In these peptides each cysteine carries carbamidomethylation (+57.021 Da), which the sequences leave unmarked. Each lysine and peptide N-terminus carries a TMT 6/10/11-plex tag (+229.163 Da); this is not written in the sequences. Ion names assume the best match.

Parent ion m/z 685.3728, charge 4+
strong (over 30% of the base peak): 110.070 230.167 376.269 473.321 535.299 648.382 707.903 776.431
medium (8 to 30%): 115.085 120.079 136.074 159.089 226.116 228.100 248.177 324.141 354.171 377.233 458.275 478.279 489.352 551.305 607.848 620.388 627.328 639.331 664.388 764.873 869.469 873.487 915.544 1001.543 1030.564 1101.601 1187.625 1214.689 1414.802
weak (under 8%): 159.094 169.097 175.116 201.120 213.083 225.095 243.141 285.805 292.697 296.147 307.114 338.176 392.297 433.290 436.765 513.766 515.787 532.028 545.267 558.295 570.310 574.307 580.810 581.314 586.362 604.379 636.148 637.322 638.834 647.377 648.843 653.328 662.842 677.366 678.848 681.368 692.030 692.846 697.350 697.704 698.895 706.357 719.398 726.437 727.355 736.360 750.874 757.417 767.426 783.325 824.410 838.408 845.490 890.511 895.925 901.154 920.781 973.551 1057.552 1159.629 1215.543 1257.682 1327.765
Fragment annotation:
ion	m/z
y1 +K	376.269
y2 +P	473.321
y6	915.544
y6²⁺	458.275
y7 +D	1030.564
y7²⁺	515.787
y8 +A	1101.601
y8²⁺	551.305
y9 +L	1214.689
y9²⁺	607.848
y10 +L	1327.765
y10²⁺	664.388
y11 +S	1414.802
y11²⁺	707.903
y12²⁺ +H	776.431
y13²⁺ +W	869.469
y16³⁺ +PQQ	697.704
b1 +F	377.233
b2 +T	478.279
b3 +G	535.299
b4 +L	648.382
b6 +PQ	873.487
b7 +Q	1001.543
b8 +W	1187.625
b9²⁺ +H	662.842
b10²⁺ +S	706.357
y4-NH3	726.437
y11-H2O²⁺	698.895
y12-H2O²⁺	767.426
b10-H2O²⁺	697.350
a4	620.388
a6	845.490
a7	973.551
a8	1159.629
SL internal	201.120
HS internal	225.095
PQ internal	226.116
WH-CO internal	296.147
WH internal	324.141
HSL internal	338.176
PQQ internal	354.171
Imm-H	110.070
Imm-F	120.079
Imm-W	159.089
tag ion	230.167
Best candidate: FTGLPQQWHSLLADTANRPK
Certainty: 99%
Modifications: only the fixed ones; Mass error: -16.4 ppm; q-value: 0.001; Protein match: Serine/threonine-protein kinase PAK 5 (Pak5, Q8C015); Position in protein: 32-51; Neutral mass: 2737.462 Da; Order taken from the database: P5-Q6, T15-R18

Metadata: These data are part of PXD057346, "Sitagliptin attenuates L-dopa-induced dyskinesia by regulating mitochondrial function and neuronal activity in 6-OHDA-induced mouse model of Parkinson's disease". Material from Mus musculus was analysed. Sample details: run type: fraction series; material: striatum; mixed conditions: vehicle + L-dopa and sitagliptin + L-dopa; fraction: fraction 07. Digestion protease: trypsin. Instrument used: Orbitrap Exploris 240. Fragmentation used: HCD.